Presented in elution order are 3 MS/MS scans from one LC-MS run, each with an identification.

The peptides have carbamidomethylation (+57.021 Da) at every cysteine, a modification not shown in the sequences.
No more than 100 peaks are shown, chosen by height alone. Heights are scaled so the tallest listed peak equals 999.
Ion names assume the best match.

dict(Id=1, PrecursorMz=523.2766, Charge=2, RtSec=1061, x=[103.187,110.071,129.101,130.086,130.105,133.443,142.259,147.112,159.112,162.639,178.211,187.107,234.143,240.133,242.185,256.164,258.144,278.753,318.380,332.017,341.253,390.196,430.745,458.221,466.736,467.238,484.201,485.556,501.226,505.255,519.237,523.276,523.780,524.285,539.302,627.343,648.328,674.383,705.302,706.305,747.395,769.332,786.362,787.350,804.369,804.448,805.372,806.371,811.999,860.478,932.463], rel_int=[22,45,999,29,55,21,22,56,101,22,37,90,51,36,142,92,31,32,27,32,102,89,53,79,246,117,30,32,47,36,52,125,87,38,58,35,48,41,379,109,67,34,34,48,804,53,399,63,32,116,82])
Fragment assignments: 129.101 y1-18, 804.369 y7, 805.372 y7+i, 705.302 y6, 466.736 y8^2, 242.185 b2, 523.276 prec^2, 467.238 y8^2+i, 706.305 y6+i, 341.253 b3, 390.196 y3, 523.780 prec^2+i, 932.463 y8, 458.221 y8-17^2, 806.371 y7+2i, 147.112 y1, 130.105 y1-18+i, 519.237 y4, 501.226 y4-18, 524.285 prec^2+2i, 786.362 y7-18, 258.144 y2-18, 130.086 y1-17
Assignment: IKVGEENEK
ID confidence: 0.99
PTMs: none
Molecular formula: C44H76N12O17
Backbone bonds with an ion: 6 of 8
Measured neutral mass: 1044.539 Da

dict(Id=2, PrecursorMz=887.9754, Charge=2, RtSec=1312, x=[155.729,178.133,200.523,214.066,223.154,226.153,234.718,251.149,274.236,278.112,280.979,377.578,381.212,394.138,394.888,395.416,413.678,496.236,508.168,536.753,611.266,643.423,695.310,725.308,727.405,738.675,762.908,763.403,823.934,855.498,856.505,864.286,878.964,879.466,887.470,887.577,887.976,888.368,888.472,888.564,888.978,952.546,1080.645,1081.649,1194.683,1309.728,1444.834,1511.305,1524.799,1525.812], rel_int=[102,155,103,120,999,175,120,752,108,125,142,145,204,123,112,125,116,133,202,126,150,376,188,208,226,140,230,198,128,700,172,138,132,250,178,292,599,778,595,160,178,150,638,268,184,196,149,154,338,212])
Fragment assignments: 223.154 a2, 251.149 b2, 855.498 y7, 1080.645 y9, 887.976 prec^2, 888.472 prec^2+i, 643.423 y5, 1524.799 y13, 1081.649 y9+i, 879.466 prec-17^2, 762.908 y13^2, 1525.812 y13+i, 763.403 y13^2+i, 695.310 b6, 1194.683 y10, 888.978 prec^2+2i, 226.153 internal PK, 856.505 y7+i, 878.964 prec-18^2
Assignment: HITDNNPKPDLNIRK
ID confidence: 0.90
PTMs: none
Molecular formula: C76H127N25O24
Backbone bonds with an ion: 5 of 14
Measured neutral mass: 1773.936 Da

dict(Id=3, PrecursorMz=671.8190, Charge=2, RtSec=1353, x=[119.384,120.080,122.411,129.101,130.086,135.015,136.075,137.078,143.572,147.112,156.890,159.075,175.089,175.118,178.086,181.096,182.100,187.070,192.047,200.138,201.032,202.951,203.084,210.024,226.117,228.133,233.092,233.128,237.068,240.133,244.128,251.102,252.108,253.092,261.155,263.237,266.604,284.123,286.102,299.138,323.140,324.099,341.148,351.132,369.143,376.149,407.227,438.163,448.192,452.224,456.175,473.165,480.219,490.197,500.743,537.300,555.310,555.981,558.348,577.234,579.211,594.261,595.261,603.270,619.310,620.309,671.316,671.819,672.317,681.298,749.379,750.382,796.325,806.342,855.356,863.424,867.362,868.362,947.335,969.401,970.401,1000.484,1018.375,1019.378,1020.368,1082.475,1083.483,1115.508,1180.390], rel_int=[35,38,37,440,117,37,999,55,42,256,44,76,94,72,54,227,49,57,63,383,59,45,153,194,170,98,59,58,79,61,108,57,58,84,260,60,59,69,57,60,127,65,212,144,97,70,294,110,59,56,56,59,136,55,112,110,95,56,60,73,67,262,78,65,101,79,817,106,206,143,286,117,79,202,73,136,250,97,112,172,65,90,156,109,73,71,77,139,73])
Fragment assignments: 136.075 imm. Y, 129.101 y1-18, 200.138 a2, 749.379 y6, 594.261 b5, 261.155 y2, 147.112 y1, 806.342 b7, 969.401 b8, 1115.508 y9, 863.424 y7, 480.219 b4, 130.086 y1-17, 750.382 y6+i, 500.743 y8^2, 537.300 y4, 244.128 y2-17, 671.819 prec^2, 228.133 b2, 1000.484 y8, 253.092 internal DH, 595.261 b5+i, 577.234 b5-17, 376.149 internal PDY, 970.401 b8+i, 252.108 internal HN, 452.224 a4, 137.078 imm. Y+i
Assignment: NIDHNPDYLNK
ID confidence: 0.99
PTMs: none
Molecular formula: C58H87N17O20
Backbone bonds with an ion: 8 of 10
Measured neutral mass: 1341.623 Da

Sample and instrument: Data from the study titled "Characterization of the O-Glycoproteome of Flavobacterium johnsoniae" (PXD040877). Derived from Flavobacterium johnsoniae UW101. Recorded for this sample: strain: UW101; material: soluble fraction; extract: SDS-PAGE gel bands, trypsin digest. enzyme=trypsin. Instrument used: Orbitrap Fusion Lumos.